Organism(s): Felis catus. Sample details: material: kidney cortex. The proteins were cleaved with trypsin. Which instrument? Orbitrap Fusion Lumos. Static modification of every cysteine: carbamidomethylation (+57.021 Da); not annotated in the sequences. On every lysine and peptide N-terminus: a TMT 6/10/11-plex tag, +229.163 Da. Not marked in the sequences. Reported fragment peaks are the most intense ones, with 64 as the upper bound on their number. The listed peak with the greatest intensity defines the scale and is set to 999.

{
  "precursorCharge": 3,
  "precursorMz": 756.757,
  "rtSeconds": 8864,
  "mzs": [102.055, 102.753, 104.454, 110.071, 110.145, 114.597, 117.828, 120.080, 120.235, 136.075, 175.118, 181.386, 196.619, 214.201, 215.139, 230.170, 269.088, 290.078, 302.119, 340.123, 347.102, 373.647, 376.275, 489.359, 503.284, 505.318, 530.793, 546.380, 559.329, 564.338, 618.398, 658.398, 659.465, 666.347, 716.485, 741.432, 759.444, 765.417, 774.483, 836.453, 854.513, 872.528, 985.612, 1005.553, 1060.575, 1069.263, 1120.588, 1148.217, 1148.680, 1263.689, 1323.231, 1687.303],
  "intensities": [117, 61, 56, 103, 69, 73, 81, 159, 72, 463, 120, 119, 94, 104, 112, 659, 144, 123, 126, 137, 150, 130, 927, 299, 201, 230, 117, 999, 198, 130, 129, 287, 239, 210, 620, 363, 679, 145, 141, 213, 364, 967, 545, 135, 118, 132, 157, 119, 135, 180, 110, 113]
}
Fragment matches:
- y1 +K, 376.28
- y2 +L, 489.36
- y3 +G, 546.38
- y4 +L, 659.47
- y5 +G, 716.49
- y7 +CE, 1005.55
- y7++, 503.28
- y8 +D, 1120.59
- b3 +VET, 559.33
- b4 +V, 658.40
- b5 +T, 759.44
- b6 +L, 872.53
- b7 +I, 985.61
- b8 +Y, 1148.68
- b5-H2O, 741.43
- b6-H2O, 854.51
- internal-TL, 215.14
- internal-CE, 290.08
- internal-CEG, 347.10
- E immonium, 102.06
- Y immonium, 136.08
- intact tag, 230.17
Best candidate: VETVTLIYDCEGLGLK
Posterior probability: 99%
Mods: only the fixed ones; Formula: C96[13C]8H172N20[15N]2O31S; Monoisotopic mass: 2267.2489 Da; Matched intensity: 70%; Backbone bonds with an ion: 12 of 15; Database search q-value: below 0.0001; Taxon: Felis catus; Measured neutral mass: 2267.249 Da; Residues the ladder does not order: V1-T3, C10-E11